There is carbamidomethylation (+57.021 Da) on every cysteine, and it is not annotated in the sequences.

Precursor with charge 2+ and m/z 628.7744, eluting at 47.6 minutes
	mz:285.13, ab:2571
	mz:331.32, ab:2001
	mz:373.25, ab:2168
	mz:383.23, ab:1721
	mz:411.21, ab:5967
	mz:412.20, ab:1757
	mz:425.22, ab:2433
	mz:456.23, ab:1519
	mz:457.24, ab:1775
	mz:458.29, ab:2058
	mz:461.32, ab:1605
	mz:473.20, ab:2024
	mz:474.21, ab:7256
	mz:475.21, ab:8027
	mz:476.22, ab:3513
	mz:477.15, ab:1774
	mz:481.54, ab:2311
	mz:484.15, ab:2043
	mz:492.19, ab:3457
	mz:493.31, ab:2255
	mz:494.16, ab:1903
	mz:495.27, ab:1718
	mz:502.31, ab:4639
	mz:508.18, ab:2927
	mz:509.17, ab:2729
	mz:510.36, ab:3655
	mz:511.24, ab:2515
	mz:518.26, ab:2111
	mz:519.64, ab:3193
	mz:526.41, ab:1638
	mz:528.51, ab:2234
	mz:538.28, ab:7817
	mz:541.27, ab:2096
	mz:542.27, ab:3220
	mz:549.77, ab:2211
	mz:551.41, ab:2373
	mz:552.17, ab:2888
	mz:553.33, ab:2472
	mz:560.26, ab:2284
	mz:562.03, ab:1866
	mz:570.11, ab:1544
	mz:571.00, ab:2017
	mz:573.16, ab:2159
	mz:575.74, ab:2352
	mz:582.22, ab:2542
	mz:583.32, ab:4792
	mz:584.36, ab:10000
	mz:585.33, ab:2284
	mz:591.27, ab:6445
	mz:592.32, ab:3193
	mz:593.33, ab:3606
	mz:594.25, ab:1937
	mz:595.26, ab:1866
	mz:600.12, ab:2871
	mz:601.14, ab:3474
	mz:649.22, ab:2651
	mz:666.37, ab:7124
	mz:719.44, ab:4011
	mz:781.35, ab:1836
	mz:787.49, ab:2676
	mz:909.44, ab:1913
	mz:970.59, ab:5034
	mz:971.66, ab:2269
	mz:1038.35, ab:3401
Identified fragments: y5 = 591.27; y6 +Q = 719.44; b3 +YFN = 425.22; b4 +I = 538.28; b5 +Q = 666.37; b6 +D = 781.35; b7 +Q = 909.44; b8 +E = 1038.35; y5 M+1 = 592.32
Potential peptides:
  YFNIQDQEEA (0.99)
Intensity explained: 19%
Precursor neutral mass: 1255.534 Da
Order not shown by the fragments: Y1-N3, E9-A10

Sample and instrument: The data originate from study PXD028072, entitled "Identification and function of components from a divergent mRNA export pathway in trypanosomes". Source organism: Trypanosoma cruzi Dm28c. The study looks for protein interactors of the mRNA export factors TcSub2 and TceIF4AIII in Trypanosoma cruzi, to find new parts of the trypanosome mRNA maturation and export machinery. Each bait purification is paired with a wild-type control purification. The sample: strain: Dm28c; genotype: wild type. The proteins had been digested by trypsin. Instrument for these spectra: LTQ Orbitrap XL ETD. Fragment masses are of low resolution, good to about 0.5 m/z.